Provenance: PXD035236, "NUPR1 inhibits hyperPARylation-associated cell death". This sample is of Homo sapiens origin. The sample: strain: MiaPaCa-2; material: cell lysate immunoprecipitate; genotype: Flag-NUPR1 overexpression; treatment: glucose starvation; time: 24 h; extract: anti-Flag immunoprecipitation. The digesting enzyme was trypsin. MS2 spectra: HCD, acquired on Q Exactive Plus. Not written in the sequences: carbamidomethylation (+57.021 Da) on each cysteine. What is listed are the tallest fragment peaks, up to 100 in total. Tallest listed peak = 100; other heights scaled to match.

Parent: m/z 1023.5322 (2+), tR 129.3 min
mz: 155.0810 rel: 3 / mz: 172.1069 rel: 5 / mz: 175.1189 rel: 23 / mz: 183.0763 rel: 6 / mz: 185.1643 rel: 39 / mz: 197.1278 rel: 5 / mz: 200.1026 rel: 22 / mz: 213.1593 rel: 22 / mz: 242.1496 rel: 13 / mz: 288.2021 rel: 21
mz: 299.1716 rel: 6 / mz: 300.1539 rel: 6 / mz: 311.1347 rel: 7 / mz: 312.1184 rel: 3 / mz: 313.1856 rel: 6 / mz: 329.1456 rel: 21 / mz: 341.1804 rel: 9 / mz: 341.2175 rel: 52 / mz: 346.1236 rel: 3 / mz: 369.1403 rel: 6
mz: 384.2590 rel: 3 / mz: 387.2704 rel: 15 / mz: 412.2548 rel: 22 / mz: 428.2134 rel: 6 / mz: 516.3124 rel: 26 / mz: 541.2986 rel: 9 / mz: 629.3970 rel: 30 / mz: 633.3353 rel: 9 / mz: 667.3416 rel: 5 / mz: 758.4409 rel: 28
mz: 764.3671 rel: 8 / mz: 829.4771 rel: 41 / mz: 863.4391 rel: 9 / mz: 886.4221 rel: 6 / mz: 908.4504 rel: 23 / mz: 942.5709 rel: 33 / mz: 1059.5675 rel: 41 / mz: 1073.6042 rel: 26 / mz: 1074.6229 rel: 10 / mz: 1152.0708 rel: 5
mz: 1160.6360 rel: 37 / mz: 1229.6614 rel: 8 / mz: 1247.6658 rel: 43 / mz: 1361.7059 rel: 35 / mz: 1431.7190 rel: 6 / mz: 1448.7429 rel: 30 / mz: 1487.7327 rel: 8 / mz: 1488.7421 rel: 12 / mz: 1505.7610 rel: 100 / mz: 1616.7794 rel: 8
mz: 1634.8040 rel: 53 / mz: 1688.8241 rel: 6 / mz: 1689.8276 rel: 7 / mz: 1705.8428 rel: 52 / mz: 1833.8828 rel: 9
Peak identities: 172.11 (int QA-CO), 175.12 (y1), 185.16 (a2), 200.10 (int QA), 213.16 (b2), 242.15 (int IQ), 288.20 (y2), 311.13 (int QAE-H2O), 313.19 (int IQA), 329.15 (int QAE), 341.22 (b3), 384.26 (a4), 387.27 (y3), 412.25 (b4), 516.31 (y4), 541.30 (b5), 629.40 (y5), 667.34 (b7-H2O), 758.44 (y6), 829.48 (y7), 886.42 (b9), 908.45 (y17-H2O++), 1073.60 (y9), 1160.64 (y10), 1229.66 (y11-H2O), 1247.67 (y11), 1361.71 (y12), 1431.72 (y13-NH3), 1448.74 (y13), 1488.74 (y14-NH3), 1505.76 (y14), 1616.78 (y15-H2O), 1634.80 (y15), 1688.82 (y16-NH3), 1689.83 (y16-NH3 M+1), 1705.84 (y16), 1833.88 (y17)
Putative peptide: VIQAEGSNSSMLAEIEVLR
Probability correct: 99%
Modified residues: none | Calculated monoisotopic mass: 2045.0463 Da | Mass error: +1.7 ppm | Explained intensity: 83% | Cleavages seen: 16 of 18 | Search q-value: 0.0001 | Organism: Homo sapiens | Measured neutral mass: 2045.050 Da